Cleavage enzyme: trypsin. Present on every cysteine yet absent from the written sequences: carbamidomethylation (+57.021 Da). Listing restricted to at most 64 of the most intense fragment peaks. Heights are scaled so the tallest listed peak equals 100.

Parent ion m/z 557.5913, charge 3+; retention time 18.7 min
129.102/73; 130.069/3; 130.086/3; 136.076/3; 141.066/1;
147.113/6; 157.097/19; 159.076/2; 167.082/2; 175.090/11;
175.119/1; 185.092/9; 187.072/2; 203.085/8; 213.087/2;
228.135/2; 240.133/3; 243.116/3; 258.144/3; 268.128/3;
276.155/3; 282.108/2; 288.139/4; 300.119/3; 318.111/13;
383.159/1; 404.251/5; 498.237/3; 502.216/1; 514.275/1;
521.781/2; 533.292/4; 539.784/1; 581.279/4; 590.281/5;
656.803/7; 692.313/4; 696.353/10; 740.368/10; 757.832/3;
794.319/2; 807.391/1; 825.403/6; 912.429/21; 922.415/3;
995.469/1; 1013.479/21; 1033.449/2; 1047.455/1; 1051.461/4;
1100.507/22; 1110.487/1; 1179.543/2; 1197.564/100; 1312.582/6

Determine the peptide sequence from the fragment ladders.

The neutral mass calculated from the precursor m/z 557.5913 and charge 3+ is 1669.752 Da.

y ladder from the C-terminus, baseline water + proton = 19.018:
y1 147.113: +128.095 = K
y2 276.155: +129.042 = E
y3 404.251: +128.096 = K
y4 533.292: +129.041 = E
y5 696.353: +163.061 = Y
y6 825.403: +129.050 = E
y7 912.429: +87.026 = S
y8 1013.479: +101.050 = T
y9 1100.507: +87.028 = S
y10 1197.564: +97.057 = P
y11 1312.582: +115.018 = D
Subtracting the last y ion from MH+: 358.18 = residues not identified by this step

With a proton (1.007) as the starting point, the b ladder from the N-terminus reads:
b ion 157.097: +156.090 = a gap, perhaps R, or G + V
b ion 288.139: +131.042 = M

Across the two ladders, b 288.139 to the complement of y 1312.582: 71.05 = A

Partial sequence: <gap 156.090>MADPSTSEYEKEK.

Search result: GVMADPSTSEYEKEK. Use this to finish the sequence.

156.090: GV, 156.090 by calculation
Its calculated mass is 1669.751 Da, and the precursor gives 1669.752.

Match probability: 99%
Assigned peaks: 129.102 = a2+, 130.069 = y2-NH3++, 130.086 = y1-NH3+, 136.076 = imm Y, 147.113 = y1+, 157.097 = b2+, 159.076 = int AD-CO, 167.082 = int PS-H2O, 175.090 = int MA-CO, 185.092 = int PS, 187.072 = int AD, 203.085 = int MA, 213.087 = int DP, 258.144 = y2-H2O+, 276.155 = y2+, 282.108 = int DPS-H2O, 288.139 = b3+, 300.119 = int DPS, 318.111 = int MAD, 404.251 = y3+, 498.237 = y8-H2O++, 502.216 = int PSTSE, 533.292 = y4+, 590.281 = y10-H2O++, 656.803 = y11++, 692.313 = y12++, 696.353 = y5+, 757.832 = y13++, 807.391 = y6-H2O+, 825.403 = y6+, 912.429 = y7+, 995.469 = y8-H2O+, 1013.479 = y8+, 1100.507 = y9+, 1179.543 = y10-H2O+, 1197.564 = y10+, 1312.582 = y11+